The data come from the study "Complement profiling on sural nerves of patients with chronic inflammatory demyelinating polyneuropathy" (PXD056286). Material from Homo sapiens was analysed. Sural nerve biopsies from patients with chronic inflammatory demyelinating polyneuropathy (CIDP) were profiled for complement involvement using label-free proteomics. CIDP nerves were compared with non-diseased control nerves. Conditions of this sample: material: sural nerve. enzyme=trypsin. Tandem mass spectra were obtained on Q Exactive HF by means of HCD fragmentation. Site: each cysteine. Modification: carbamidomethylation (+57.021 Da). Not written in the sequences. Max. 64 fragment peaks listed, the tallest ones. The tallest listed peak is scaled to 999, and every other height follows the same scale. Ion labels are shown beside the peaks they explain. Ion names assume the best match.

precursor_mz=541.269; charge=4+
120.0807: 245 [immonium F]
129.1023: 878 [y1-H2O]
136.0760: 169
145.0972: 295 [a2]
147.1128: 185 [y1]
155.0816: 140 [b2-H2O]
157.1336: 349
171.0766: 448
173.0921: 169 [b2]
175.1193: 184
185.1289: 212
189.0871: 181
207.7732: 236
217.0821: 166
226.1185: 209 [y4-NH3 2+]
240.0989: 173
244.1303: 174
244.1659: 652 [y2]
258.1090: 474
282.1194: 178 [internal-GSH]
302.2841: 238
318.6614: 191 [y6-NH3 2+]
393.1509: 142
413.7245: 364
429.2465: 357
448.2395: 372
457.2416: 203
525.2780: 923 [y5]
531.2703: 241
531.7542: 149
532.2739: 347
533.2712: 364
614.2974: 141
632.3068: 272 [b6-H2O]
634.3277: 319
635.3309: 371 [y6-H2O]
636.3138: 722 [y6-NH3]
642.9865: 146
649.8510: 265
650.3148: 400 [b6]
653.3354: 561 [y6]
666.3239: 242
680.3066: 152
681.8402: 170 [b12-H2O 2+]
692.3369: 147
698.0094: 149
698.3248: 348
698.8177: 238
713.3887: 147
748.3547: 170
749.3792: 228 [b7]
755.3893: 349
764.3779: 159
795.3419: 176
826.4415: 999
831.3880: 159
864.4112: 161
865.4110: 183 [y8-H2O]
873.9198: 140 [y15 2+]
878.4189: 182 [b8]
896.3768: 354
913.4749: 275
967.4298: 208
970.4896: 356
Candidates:
1) ATDKSFVEKLCTEQGSHPK | 99%
Chemical formula: C92H148N26O32S
Explained intensity: 39%
Bonds covered: 9 of 18
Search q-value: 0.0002
Source protein: Myosin-11 (MYH11, P35749)
Observed mass: 2161.047 Da